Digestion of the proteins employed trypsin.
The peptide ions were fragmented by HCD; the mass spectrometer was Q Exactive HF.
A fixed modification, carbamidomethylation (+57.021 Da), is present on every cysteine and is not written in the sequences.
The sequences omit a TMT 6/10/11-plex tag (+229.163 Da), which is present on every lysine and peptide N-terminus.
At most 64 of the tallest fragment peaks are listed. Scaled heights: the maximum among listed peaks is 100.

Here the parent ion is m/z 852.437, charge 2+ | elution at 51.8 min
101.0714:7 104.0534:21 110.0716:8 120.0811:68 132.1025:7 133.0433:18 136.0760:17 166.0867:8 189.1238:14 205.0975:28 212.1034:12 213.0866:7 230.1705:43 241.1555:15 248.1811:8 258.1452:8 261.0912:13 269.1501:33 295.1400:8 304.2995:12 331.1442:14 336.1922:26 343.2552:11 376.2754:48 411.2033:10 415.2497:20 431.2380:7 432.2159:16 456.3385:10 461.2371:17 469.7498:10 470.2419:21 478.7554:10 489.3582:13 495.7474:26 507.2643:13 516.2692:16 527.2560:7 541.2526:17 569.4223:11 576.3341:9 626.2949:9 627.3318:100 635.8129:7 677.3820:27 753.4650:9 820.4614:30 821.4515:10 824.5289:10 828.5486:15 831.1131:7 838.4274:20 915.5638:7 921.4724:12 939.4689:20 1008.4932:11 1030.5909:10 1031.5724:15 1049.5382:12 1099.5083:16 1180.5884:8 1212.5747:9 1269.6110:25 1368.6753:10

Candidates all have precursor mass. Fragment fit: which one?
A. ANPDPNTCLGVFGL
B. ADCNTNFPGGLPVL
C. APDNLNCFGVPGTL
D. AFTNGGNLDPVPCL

Choice A, ANPDPNTCLGVFGL.

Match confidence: confident
Peaks accounted for: y1 132.1025 | y2 189.1238 | y3 336.1922 | b2 415.2497 | b4 627.3318 | b6 838.4274 | b7 939.4689 | b8 1099.5083 | b9 1212.5747 | b10 1269.6110 | b11 1368.6753 | b7-H2O 921.4724 | int. CLG 331.1442 | immonium F 120.0811 | immonium C(cam) 133.0433 | cleaved tag 230.1705